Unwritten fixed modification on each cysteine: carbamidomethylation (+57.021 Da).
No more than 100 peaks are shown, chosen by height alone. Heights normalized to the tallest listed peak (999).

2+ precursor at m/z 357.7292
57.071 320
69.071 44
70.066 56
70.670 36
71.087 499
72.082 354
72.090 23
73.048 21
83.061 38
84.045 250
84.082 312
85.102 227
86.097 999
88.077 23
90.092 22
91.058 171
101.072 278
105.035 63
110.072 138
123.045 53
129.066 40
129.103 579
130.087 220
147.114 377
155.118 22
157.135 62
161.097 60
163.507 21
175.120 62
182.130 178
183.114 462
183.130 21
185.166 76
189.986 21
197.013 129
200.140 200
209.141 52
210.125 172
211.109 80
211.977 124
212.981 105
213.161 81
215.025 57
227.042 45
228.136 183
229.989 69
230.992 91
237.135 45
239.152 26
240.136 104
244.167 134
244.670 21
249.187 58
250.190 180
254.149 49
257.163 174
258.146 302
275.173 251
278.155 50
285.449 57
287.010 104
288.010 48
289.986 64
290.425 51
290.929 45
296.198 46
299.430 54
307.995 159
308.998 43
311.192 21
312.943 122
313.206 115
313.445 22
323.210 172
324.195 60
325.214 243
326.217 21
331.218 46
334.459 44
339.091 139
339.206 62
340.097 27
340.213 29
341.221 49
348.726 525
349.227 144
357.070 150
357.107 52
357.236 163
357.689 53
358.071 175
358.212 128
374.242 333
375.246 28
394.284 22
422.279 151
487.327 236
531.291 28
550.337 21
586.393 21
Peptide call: GAVLVAGK
Estimated confidence: very high
Also possible: none close
Chemical formula: C32H59N9O9; Calculated mass: 713.4436 Da; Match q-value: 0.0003; Observed mass: 713.444 Da
Peak assignments:
- 72.082: Imm-V
- 84.082: Imm-K-17
- 86.097: Imm-L/I
- 101.072: a2
- 129.066: b2
- 129.103: y1-18
- 130.087: y1-17
- 147.114: y1
- 185.166: internal VL-28
- 200.140: a3
- 210.125: b3-18
- 213.161: internal VL
- 228.136: b3
- 244.167: y5(2+)
- 244.670: y5(2+) 13C
- 257.163: y3-18
- 258.146: y3-17
- 275.173: y3
- 323.210: b4-18
- 341.221: b4
- 348.726: prec-18(2+)
- 349.227: prec-18(2+) 13C
- 374.242: y4
- 375.246: y4 13C
- 422.279: b5-18
- 487.327: y5
- 550.337: b7-18
- 586.393: y6

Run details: Digest: trypsin. MS instrument: Q Exactive.